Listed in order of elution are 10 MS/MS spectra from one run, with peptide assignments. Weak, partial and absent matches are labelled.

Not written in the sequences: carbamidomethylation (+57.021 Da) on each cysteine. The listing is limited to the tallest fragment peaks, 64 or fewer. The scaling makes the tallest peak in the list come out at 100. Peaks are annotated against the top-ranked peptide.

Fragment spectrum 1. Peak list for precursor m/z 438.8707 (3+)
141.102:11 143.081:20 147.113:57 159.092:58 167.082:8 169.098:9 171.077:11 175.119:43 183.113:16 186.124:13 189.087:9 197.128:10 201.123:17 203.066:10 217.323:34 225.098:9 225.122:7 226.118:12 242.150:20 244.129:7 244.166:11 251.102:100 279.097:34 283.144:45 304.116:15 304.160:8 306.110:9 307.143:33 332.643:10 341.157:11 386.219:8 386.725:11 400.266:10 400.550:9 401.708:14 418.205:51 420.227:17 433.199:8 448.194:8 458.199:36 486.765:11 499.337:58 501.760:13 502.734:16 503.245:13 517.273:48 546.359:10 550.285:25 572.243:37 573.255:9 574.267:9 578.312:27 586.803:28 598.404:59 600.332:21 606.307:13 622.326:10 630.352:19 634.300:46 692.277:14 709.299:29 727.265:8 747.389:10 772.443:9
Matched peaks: 147.113 is y1 +K; 307.143 is y2 +C; 420.227 is y3 +I; 606.307 is y4 +W; 458.199 is b4; 572.243 is b5 +N; 709.299 is b6 +H; 448.194 is b7++ +W; 692.277 is b6-NH3; 433.199 is parent-NH3+++; 159.092 is imm W
Proposed peptide: RGEDNHWICK - highly likely
Mods: only the fixed ones; Chemical formula: C55H83N19O17S; Cleavages seen: 6 of 9

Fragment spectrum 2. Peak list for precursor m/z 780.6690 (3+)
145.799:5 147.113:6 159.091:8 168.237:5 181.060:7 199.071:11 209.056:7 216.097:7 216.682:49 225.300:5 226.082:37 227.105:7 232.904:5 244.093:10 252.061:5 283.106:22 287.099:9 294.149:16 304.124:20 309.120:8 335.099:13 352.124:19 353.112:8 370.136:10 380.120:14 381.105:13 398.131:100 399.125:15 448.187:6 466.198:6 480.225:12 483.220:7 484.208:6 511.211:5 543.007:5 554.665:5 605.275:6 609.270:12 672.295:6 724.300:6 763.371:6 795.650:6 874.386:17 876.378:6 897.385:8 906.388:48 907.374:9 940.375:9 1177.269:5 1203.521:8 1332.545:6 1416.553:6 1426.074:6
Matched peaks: 147.113 is y1 +K; 294.149 is y2 +M[Oxidation]; 480.225 is y3 +W; 609.270 is y4 +E; 724.300 is y5 +D; 940.375 is y7 +SE; 906.388 is y15++; 244.093 is b2 +EN; 876.378 is y7-CH4SO; 897.385 is y15-H2O++; 226.082 is b2-H2O; 283.106 is b3-H2O; 398.131 is b4-H2O; 511.211 is b5-H2O; 216.097 is a2; 227.105 is internal PE; 287.099 is internal NGD; 672.295 is internal PESSRD; 159.091 is imm W
Proposed peptide: ENGDLPESSRDSLSEDEWM[Oxidation]K - highly likely
Mods: oxidation on M19; Chemical formula: C95H146N26O41S; Cleavages seen: 8 of 19; Source protein: Secretogranin-2 (SCG2, P20616)

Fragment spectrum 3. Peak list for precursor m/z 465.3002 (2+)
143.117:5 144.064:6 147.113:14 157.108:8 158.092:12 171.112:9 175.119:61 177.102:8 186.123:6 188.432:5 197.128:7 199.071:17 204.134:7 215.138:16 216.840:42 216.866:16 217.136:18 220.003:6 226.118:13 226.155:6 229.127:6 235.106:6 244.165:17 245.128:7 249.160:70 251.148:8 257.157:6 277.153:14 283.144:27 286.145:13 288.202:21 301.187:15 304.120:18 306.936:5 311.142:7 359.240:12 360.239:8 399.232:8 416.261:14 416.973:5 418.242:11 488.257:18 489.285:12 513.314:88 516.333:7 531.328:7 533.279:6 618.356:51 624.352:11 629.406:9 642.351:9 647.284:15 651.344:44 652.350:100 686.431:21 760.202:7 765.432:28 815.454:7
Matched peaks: 147.113 is y1 +K; 244.165 is y2 +P; 301.187 is y3 +G; 516.333 is b4; 629.406 is b5 +L; 686.431 is b6 +G; 226.155 is y2-H2O
Proposed peptide: RIFVLGPK - highly likely
Mods: none; Chemical formula: C45H76N12O9; Cleavages seen: 4 of 7; Source protein: Elongation factor-like GTPase 1 (EFL1, A0AAA9TE99)

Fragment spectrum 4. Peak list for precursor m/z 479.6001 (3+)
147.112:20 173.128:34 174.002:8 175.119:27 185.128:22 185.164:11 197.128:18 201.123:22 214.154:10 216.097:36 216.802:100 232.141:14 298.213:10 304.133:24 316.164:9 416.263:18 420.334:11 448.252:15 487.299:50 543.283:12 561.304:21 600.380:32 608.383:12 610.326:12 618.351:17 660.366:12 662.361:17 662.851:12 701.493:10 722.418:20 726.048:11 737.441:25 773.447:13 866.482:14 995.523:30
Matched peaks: 175.119 is y1 +R; 416.263 is y3 +QL; 487.299 is y4 +A; 600.380 is y5 +L; 737.441 is y6 +H; 866.482 is y7 +E; 995.523 is y8 +E; 662.361 is y11++ +SQL; 201.123 is b2 +LS; 610.326 is y10-NH3++; 173.128 is a2
Proposed peptide: LSQLEEHLAQLR - almost certain
Mods: none; Chemical formula: C62H105N19O20; Cleavages seen: 9 of 11; Source protein: Nuclear mitotic apparatus protein 1 (NUMA1, A0ABI0P0E9)

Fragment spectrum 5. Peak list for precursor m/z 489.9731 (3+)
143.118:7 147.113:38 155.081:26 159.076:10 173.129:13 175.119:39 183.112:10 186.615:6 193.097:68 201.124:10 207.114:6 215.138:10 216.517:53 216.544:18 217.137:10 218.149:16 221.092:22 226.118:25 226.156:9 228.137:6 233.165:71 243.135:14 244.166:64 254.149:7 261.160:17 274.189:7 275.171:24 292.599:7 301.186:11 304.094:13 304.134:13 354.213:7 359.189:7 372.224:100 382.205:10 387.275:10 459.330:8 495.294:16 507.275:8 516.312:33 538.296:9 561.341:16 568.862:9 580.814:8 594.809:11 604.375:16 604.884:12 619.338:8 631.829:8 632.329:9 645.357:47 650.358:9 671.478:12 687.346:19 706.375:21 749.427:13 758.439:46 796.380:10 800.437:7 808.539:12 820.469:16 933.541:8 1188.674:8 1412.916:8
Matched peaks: 147.113 is y1 +K; 459.330 is y4 +ALK; 671.478 is y6 +LV; 808.539 is y7 +H; 568.862 is y11++; 604.375 is y12++ +A; 261.160 is b2 +LF; 233.165 is a2
Proposed peptide: LFAGASLHLVALKK - highly likely
Mods: none; Chemical formula: C70H118N18O16; Cleavages seen: 6 of 13; Source protein: Fatty acid synthase (FASN, Q71SP7)

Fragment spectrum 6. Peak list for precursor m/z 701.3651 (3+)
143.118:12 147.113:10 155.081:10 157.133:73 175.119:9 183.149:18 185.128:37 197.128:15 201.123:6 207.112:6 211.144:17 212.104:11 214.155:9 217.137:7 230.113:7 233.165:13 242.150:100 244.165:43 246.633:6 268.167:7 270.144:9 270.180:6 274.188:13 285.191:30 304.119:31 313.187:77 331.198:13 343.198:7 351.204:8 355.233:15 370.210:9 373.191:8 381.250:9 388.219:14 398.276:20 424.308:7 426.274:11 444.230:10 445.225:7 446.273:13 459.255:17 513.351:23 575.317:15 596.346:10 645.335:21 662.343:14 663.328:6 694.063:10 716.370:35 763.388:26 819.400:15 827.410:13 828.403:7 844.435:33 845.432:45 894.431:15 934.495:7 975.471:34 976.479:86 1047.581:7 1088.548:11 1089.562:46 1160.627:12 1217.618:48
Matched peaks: 175.119 is y1 +R; 446.273 is y4 +VTA; 575.317 is y5 +E; 662.343 is y6 +S; 763.388 is y7 +T; 894.431 is y8 +M; 716.370 is y13++; 230.113 is b3 +ASA; 343.198 is b4 +L; 373.191 is y7-H2O++; 212.104 is b3-H2O; 596.346 is b7-H2O
Proposed peptide: ASALATVGPPTELMTSEVTAR - highly likely
Mods: none; Chemical formula: C89H152N24O32S; Cleavages seen: 9 of 20; Source protein: Collagen alpha-1(XIV) chain (COL14A1, E1BA17)
Likely also present: ALGALMQAWAGSPK/2 at m/z 700.87, with 147.113 is y1; 185.128 is b2; 242.150 is b3; 244.165 is y2; 313.187 is b4; 331.198 is y3; 388.219 is y4; 426.274 is b5; 459.255 is y5; 645.335 is y6; 844.435 is y8; 975.471 is y9; 1088.548 is y10

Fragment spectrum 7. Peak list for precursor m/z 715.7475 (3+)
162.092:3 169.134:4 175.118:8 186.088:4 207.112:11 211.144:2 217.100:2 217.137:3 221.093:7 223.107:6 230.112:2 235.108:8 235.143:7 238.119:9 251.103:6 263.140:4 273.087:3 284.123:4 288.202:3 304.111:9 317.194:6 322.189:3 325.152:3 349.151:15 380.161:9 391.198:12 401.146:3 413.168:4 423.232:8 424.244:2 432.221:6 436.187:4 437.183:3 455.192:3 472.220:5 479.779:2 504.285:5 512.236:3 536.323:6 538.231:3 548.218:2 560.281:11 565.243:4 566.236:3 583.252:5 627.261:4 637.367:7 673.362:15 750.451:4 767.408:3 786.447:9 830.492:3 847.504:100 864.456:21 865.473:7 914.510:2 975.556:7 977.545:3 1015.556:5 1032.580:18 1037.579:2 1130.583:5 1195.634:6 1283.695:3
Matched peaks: 175.118 is y1 +R; 288.202 is y2 +I; 767.408 is y6; 864.456 is y7 +P; 977.545 is y8 +L; 865.473 is b16++; 1037.579 is b10-H2O
Proposed peptide: KPTIQVLSSTILPSTYQIR - highly likely
Mods: none; Chemical formula: C97H165N25O29; Cleavages seen: 6 of 18; Source protein: Phosphoinositide 3-kinase regulatory subunit 4 (PIK3R4, A6QLW1)
Likely also present: YVQLPADEVDTQLLQDAAR/3 at m/z 715.70, with 263.140 is b2; 317.194 is y3; 391.198 is b3; 432.221 is y4; 560.281 is y5; 673.362 is y6; 786.447 is y7; 914.510 is y8; 1015.556 is y9; 1130.583 is y10

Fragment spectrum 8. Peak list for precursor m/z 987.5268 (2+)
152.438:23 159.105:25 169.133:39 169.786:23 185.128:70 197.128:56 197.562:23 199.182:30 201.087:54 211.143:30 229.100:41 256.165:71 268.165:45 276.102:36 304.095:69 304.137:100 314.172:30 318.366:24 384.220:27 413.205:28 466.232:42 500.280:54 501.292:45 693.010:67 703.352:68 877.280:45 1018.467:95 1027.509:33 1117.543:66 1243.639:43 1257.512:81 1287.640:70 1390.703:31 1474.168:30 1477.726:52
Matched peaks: 703.352 is y7; 1243.639 is y12; 1390.703 is y13 +F; 1477.726 is y14 +S; 185.128 is b2 +IA; 256.165 is b3 +A; 1027.509 is b10-H2O
Proposed peptide: IAALQSFADQLIAGGHYAK - highly likely
Mods: none; Chemical formula: C90H140N24O26; Cleavages seen: 6 of 18; Source protein: Spectrin alpha chain, non-erythrocytic 1 (SPTAN1, A0A3Q1N827)

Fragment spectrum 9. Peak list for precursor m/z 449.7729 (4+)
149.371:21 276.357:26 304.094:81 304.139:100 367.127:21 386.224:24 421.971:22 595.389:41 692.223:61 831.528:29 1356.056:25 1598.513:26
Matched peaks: 595.389 is y5
Proposed peptide: IRDHLALPWVPPLLR - about even

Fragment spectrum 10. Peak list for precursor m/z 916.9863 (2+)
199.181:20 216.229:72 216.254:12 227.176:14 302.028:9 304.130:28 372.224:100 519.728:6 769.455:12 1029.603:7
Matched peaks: 372.224 is y4; 769.455 is y8; 1029.603 is y10 +IF; 227.176 is b2 +LL; 199.181 is a2
Proposed peptide: LLEGMEMIFGQVIPGAK - highly likely
Mods: none; Chemical formula: C83H137N19O23S2; Cleavages seen: 4 of 16

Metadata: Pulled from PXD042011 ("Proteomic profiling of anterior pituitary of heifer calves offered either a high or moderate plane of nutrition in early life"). Origin (species): Bos taurus. Cleavage enzyme: trypsin. Fragment spectra were generated by HCD and measured on Q Exactive HF.